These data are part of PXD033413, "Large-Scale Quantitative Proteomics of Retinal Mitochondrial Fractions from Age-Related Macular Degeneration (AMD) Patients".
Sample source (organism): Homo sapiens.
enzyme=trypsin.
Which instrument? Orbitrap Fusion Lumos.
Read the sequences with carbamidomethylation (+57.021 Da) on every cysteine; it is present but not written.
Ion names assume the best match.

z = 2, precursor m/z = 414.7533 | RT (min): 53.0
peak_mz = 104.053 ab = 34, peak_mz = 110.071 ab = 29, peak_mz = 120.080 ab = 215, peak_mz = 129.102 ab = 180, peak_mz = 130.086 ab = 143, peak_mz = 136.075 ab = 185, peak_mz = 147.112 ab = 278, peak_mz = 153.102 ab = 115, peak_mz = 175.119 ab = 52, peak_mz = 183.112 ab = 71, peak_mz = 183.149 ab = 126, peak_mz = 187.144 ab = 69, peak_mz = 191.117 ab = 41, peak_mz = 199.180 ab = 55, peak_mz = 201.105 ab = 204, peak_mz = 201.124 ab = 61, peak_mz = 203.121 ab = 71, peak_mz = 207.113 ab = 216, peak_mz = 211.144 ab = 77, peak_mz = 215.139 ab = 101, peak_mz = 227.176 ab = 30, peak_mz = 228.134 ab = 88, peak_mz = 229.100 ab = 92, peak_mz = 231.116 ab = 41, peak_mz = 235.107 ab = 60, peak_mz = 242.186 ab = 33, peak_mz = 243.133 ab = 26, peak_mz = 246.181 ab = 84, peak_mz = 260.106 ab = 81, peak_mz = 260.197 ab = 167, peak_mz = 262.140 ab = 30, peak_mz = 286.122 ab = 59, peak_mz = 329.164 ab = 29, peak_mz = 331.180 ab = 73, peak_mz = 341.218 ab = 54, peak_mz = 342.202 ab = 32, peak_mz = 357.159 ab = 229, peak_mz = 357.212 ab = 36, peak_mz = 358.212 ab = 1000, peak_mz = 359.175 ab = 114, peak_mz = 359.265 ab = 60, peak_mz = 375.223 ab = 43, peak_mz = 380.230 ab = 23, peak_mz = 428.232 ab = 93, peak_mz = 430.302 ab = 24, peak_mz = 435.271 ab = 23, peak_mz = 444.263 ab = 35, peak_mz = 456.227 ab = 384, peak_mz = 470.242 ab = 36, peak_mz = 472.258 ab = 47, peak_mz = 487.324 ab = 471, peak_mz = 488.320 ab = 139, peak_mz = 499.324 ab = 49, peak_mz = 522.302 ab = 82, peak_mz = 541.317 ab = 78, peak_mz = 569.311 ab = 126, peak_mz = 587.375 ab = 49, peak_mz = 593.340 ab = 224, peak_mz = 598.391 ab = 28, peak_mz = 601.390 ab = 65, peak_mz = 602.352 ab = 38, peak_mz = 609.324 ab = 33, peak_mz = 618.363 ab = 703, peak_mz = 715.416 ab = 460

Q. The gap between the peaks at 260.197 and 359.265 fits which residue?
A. The observed gap, 99.068, agrees with the residue mass of valine (V), 99.068.

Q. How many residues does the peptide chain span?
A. 8 amino acid residues.

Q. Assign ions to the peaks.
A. y1 at 147.112, y2 at 260.197, y3 at 359.265, y4 at 430.302, y5 at 487.324, y6 at 618.363, y7 at 715.416, y7++ at 358.212, b2 at 211.144, b5 at 470.242, b6 at 569.311, y1-H2O at 129.102, y1-NH3 at 130.086, y2-H2O at 242.186, a2 at 183.149, a6 at 541.317, internal PM-CO at 201.105, internal GAV at 228.134, internal PM at 229.100, internal MGA at 260.106, internal PMG at 286.122, internal GAVI at 341.218, internal PMGA at 357.159, internal MGAV at 359.175, internal PMGAV at 456.227, immonium M at 104.053

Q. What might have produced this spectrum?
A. LPMGAVIK (secure)

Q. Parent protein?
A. Amine oxidase [flavin-containing] A (MAOA, P21397), residues 298 to 305.

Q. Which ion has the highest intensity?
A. Peak m/z 358.212 -> y7++: the last 7 residues (PMGAVIK), charge 2+.